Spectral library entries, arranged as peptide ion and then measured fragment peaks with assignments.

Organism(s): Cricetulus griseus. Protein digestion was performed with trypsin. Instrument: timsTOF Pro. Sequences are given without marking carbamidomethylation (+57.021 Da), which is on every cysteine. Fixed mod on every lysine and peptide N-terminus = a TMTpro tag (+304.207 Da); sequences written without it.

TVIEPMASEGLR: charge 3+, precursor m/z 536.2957
(112.084, 70)
(120.073, 45)
(136.090, 47) [y2-NH3(2+)]
(141.071, 80)
(143.119, 126)
(144.072, 52)
(153.103, 287)
(154.093, 69)
(159.081, 73)
(169.061, 56)
(171.101, 65)
(175.100, 146)
(178.100, 28)
(181.099, 37)
(185.106, 32)
(187.073, 28)
(189.087, 65)
(201.107, 63)
(203.104, 38)
(207.098, 50)
(215.160, 39)
(229.105, 28)
(230.173, 12)
(231.102, 93)
(248.170, 41)
(249.157, 43)
(251.121, 74)
(251.250, 764)
(255.250, 945)
(259.262, 959)
(261.269, 999)
(265.285, 966)
(266.202, 16)
(274.106, 24)
(305.216, 73) [whole tag]
(309.128, 14)
(315.174, 89)
(328.198, 31) [y3-NH3]
(340.133, 33)
(345.222, 77) [y3]
(347.304, 29)
(358.143, 14)
(362.233, 22)
(372.243, 13)
(378.269, 52) [a1]
(388.254, 38)
(389.310, 17)
(390.304, 47)
(393.236, 14)
(396.195, 12)
(397.228, 32)
(406.264, 275) [b1]
(417.302, 15)
(418.299, 204)
(421.134, 18)
(430.231, 12)
(433.158, 25)
(451.318, 129)
(457.237, 33) [y4-NH3]
(474.354, 11)
(477.334, 65) [a2]
(487.319, 39) [b2-H2O]
(503.373, 15)
(504.332, 56)
(505.329, 361) [b2]
(526.263, 22)
(531.379, 160)
(544.278, 19)
(547.322, 15)
(548.369, 111)
(561.298, 51) [y5]
(590.417, 21) [a3]
(597.296, 11)
(607.454, 13)
(614.314, 18)
(618.412, 114) [b3]
(631.444, 39)
(632.334, 210) [y6]
(659.442, 105)
(663.341, 83)
(685.331, 12)
(717.364, 35)
(718.460, 12)
(719.460, 44) [a4]
(721.356, 12)
(729.321, 16)
(746.365, 20)
(747.463, 107) [b4]
(749.468, 11)
(763.376, 163) [y7]
(764.393, 53)
(764.618, 13)
(766.383, 14)
(775.390, 12)
(842.497, 11)
(843.406, 32) [y8-NH3]
(845.506, 66)
(860.429, 157) [y8]
(863.422, 11)
(867.544, 14)
Confidence: 0.99